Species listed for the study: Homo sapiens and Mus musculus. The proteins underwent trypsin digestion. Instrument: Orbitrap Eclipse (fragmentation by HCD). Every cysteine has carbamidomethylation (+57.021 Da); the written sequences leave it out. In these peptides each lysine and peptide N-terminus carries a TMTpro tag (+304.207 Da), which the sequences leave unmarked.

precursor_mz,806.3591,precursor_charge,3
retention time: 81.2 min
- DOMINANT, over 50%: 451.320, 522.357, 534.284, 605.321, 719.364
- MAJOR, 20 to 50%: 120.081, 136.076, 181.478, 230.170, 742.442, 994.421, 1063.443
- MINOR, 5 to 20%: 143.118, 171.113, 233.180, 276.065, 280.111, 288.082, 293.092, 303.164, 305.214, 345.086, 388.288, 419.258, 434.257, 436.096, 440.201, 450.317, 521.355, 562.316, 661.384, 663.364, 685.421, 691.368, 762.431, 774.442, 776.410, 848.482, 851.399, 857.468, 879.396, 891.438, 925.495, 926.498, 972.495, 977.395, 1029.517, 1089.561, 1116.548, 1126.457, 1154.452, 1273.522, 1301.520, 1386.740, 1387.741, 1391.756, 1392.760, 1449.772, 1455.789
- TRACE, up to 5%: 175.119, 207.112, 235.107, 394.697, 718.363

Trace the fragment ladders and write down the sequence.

The precursor sits at m/z 806.3591 with charge 3+, so the neutral mass is 2416.055 Da.

Series: y; read from: C-terminus; start: water plus a proton (19.018):
y1 451.320: +432.302 = K(+304.21)
y2 522.357: +71.037 = A
y3 685.421: +163.064 = Y
y4 742.442: +57.021 = G
y5 857.468: +115.026 = D
y6 972.495: +115.027 = D
y7 1029.517: +57.022 = G
y8 1116.548: +87.031 = S
Remaining mass between the last y ion and MH+: 1300.51 = a gap, left open

b ladder (N-terminus first), start = proton (1.007):
b1 419.258: +418.251 = N with the terminal +304.21
b2 534.284: +115.026 = D
b3 605.321: +71.037 = A
b4 719.364: +114.043 = N
b5 879.396: +160.032 = C(+57.02)
b6 994.421: +115.025 = D
b7 1154.452: +160.031 = C(+57.02)
b8 1301.520: +147.068 = F

The peptide comes out as NDANCDCFSGDDGYAK, calculated mass 2416.056 Da.

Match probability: 99%
Peak identities:
y2+	522.357
y1+	451.320
b4+	719.364
b2+	534.284
b3+	605.321
b6+	994.421
immonium F	120.081
y4+	742.442
immonium Y	136.076
intact tag	305.214
b1+	419.258
y3+	685.421
b7+	1154.452
a7+	1126.457
internal CD	276.065
b5+	879.396
y5+	857.468
y7+	1029.517
y8+	1116.548
a5+	851.399
a4+	691.368
b6-NH3+	977.395
b8+	1301.520
a8+	1273.522
internal GDD	288.082
internal CDC	436.096
y6+	972.495
internal FS	235.107
internal FS-CO	207.112
Likely co-fragmented peptide: EQTVYYAK (2+, m/z 805.46): b2+ 562.316, b3+ 663.364, b4+ 762.431, y4+ 848.482, b5+ 925.495